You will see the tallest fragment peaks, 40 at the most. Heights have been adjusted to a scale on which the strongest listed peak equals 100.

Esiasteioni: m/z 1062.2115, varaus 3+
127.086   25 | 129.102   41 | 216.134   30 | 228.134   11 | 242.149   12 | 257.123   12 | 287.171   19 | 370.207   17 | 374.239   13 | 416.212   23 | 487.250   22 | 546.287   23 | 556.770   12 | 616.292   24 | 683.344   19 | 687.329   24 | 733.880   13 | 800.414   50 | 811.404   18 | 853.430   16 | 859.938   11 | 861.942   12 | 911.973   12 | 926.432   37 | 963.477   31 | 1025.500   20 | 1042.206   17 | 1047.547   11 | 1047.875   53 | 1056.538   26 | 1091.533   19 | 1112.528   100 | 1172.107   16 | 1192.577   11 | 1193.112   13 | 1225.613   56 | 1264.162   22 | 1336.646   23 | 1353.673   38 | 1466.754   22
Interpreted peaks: 374.24 y3, 546.29 y5, 683.34 y6, 811.40 y7, 926.43 y8, 1025.50 y9, 1112.53 y10, 556.77 y10++, 1225.61 y11, 1353.67 y12, 1466.75 y13, 733.88 y13++, 861.94 y15++, 1047.55 y18++, 1193.11 y20++, 216.13 b2, 287.17 b3, 416.21 b4, 487.25 b5, 616.29 b6, 687.33 b7, 800.41 b8, 963.48 b9, 1091.53 b10, 1192.58 b11, 859.94 b15++, 129.10 y1-H2O, 1336.65 y12-NH3, 853.43 y15-NH3++, 1056.54 parent-NH3+++, 228.13 int VQ, 242.15 int QL, 257.12 int QQ, 370.21 int QQL
Top hit: SKAEAEALYQTK[+43.0058]VQQLQISVDQHGDNLK
P(correct): 99%
Mods: carbamylation on K12
Molecular formula: C136H222N40O48
Explained intensity: 85%
Backbone bonds with an ion: 21 of 27
Measured neutral mass: 3183.613 Da
Stretches of unproven order: S1-K2, K12-V13, G24-D25, N26-K28

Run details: organism=Homo sapiens. Sample details: clinical group: histologically normal; time: adult; material: esophagus; extract: SDS-PAGE gel protein fractionation; method: gel fractionation, LTQ Orbitrap Velos; fraction: 08. Peptides were produced with trypsin as the protease. These are HCD spectra.